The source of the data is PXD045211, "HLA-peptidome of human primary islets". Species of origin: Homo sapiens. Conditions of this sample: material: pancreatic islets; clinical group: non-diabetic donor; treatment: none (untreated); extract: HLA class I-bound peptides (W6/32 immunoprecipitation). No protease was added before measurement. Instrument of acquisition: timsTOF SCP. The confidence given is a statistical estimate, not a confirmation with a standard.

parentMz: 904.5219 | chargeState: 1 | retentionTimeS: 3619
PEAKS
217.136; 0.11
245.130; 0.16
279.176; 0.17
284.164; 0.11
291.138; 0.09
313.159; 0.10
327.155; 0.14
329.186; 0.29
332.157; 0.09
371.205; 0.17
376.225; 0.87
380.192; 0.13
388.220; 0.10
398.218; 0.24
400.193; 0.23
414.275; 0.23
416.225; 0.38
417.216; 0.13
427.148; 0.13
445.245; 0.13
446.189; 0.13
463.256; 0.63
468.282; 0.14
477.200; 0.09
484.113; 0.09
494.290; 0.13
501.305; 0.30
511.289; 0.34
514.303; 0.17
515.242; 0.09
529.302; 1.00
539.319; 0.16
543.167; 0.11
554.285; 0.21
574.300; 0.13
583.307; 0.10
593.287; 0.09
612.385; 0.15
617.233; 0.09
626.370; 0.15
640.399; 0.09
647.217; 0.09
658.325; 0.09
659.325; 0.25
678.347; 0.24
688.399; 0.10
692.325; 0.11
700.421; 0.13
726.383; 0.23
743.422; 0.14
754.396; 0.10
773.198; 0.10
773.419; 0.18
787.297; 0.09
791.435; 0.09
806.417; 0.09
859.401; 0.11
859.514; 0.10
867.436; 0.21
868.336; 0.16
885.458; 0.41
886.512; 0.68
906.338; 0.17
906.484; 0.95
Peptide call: LLSGASPFL
Assignment confidence: 0.45
Lower-ranked matches: LSQLSPFL (0.30); LNTSLPFL (0.25)
Another sequence also explains some of the peaks.
Precursor neutral mass: 903.515 Da
Fragment annotation for the leading candidate: y2 at 279.176 | y3 at 376.225 | y4 at 463.256 | y7 at 678.347 | y8 at 791.435 | b6 at 529.302 | b7 at 626.370 | b8 at 773.419 | y4-H2O at 445.245 | b6-H2O at 511.289 | a6 at 501.305 | prec-H2O at 886.512 | internal-LSGA at 329.186 | internal-SPF at 332.157